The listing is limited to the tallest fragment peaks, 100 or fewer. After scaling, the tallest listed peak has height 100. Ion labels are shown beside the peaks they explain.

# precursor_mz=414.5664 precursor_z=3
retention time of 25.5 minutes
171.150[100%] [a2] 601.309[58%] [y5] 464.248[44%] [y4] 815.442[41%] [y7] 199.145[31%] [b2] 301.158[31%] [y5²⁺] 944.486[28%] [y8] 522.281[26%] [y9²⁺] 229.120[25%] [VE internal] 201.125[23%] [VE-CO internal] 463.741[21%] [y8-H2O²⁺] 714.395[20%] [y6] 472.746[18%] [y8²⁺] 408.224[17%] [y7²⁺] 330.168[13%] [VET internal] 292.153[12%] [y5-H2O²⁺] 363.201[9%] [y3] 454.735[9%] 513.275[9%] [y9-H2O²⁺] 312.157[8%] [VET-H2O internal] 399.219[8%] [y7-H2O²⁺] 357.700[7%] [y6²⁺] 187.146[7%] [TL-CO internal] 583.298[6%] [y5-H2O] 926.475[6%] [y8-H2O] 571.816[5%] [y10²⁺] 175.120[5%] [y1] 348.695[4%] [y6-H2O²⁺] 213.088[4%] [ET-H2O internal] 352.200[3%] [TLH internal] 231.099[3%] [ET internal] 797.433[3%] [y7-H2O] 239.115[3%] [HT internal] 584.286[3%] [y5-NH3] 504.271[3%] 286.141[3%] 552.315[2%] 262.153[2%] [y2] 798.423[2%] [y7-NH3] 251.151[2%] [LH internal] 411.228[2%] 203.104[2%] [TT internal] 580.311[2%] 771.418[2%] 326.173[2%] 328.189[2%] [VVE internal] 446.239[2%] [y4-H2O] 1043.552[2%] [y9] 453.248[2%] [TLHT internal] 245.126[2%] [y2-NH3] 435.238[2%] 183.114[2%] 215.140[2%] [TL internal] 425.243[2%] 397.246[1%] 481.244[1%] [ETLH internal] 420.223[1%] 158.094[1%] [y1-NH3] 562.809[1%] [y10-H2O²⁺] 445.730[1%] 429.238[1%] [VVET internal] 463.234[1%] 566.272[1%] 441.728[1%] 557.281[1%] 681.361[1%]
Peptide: VVVETLHTTSR (firm)
Mods: none
Molecular formula: C53H92N16O18
Monoisotopic mass: 1240.6776 Da
Protein match: (E3-independent) E2 ubiquitin-conjugating enzyme (LOC113508721, A0A7E5X590)
Species: Trichoplusia ni

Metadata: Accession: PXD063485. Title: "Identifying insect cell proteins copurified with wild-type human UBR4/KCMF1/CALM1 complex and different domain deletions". Sample origin: Trichoplusia ni. Recorded for this sample: strain: High Five cells; material: purified recombinant human UBR4/KCMF1/CALM1 complex with copurified insect proteins; extract: HisTrap affinity and size-exclusion purification. Enzymatic digestion was performed using trypsin. Instrument and fragmentation method: Orbitrap Exploris 480, HCD.